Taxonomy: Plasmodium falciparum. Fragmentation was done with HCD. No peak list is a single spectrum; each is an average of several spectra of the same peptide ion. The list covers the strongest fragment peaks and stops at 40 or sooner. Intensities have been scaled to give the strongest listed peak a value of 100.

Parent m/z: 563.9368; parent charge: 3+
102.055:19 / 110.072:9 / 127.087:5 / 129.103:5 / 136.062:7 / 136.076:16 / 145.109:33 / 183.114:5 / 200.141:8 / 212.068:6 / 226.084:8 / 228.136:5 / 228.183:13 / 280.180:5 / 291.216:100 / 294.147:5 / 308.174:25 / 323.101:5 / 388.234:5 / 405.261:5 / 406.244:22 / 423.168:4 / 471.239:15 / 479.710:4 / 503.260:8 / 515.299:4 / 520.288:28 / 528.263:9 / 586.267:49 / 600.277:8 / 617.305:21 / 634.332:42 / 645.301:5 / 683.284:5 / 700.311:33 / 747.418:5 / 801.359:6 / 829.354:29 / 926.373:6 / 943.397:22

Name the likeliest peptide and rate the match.
(itraq4)-YYDNENINNDK(itraq4)
Probability: 99%

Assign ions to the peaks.
- y1, 291.216
- y2, 406.244
- y3, 520.288
- y4, 634.332
- y5, 747.418
- b1, 308.174
- b2, 471.239
- b3, 586.267
- b4, 700.311
- b5, 829.354
- b6, 943.397
- y2-H2O, 388.234
- y3-NH3, 503.260
- y4-NH3, 617.305
- b4-NH3, 683.284
- b6-NH3, 926.373
- a1, 280.180
- a5, 801.359
- int(NI-CO), 200.141
- int(NI), 228.136
- imm. E, 102.055
- imm. Y, 136.076
- tag ion, 145.109

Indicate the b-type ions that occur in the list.
b1, b2, b3, b4, b5 and b6.

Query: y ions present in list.
y1, y2, y3, y4 and y5.